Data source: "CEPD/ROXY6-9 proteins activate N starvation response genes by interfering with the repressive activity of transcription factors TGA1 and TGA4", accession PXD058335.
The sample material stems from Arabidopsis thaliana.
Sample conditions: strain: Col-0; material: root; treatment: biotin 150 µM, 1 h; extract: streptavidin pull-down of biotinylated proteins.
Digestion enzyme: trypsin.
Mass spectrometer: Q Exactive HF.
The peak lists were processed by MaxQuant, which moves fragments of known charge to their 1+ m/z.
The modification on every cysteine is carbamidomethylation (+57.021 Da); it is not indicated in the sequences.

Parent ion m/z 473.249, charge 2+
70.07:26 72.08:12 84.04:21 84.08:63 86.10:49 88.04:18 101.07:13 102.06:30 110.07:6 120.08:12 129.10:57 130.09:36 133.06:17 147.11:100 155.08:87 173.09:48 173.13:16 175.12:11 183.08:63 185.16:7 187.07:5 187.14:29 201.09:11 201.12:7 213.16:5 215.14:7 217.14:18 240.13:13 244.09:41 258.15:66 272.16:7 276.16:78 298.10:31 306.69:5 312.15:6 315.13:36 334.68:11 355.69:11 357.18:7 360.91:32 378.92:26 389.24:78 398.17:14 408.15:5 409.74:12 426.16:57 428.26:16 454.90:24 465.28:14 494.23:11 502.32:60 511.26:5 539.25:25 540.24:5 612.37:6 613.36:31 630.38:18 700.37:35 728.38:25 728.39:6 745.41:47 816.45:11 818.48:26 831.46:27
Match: EADQLLEK (confidence 99%)
PTMs: none | Elemental formula: C40H68N10O16 | Calculated monoisotopic mass: 944.4815 Da | Matched intensity: 67% | Cleavages seen: 7 of 7 | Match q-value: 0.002 | Observed mass: 944.483 Da | Order taken from the database: none
Assignments:
70.07 26 none
72.08 12 none
84.04 21 imm. E-H2O
84.08 63 imm. K-NH3
86.10 49 imm. L/I
88.04 18 imm. D
101.07 13 imm. Q
102.06 30 a1
110.07 6 none
120.08 12 none
129.10 57 y1-H2O
130.09 36 y1-NH3
133.06 17 none
147.11 100 y1
155.08 87 none
173.09 48 a2
173.13 16 none
175.12 11 none
183.08 63 b2-H2O
185.16 7 none
187.07 5 int(AD)
187.14 29 none
201.09 11 b2
201.12 7 none
213.16 5 none
215.14 7 none
217.14 18 none
240.13 13 none
244.09 41 int(DQ)
258.15 66 y2-H2O
272.16 7 none
276.16 78 y2
298.10 31 b3-H2O
306.69 5 y5-H2O++
312.15 6 none
315.13 36 int(ADQ)
334.68 11 none
355.69 11 none
357.18 7 int(DQL)
360.91 32 none
378.92 26 none
389.24 78 y3
398.17 14 none
408.15 5 none
409.74 12 none
426.16 57 b4-H2O
428.26 16 none
454.90 24 none
465.28 14 none
494.23 11 none
502.32 60 y4
511.26 5 none
539.25 25 b5-H2O
540.24 5 b5-NH3
612.37 6 y5-H2O
613.36 31 y5-NH3
630.38 18 y5
700.37 35 none
728.38 25 y6-NH3
728.39 6 none
745.41 47 y6
816.45 11 y7
818.48 26 none
831.46 27 none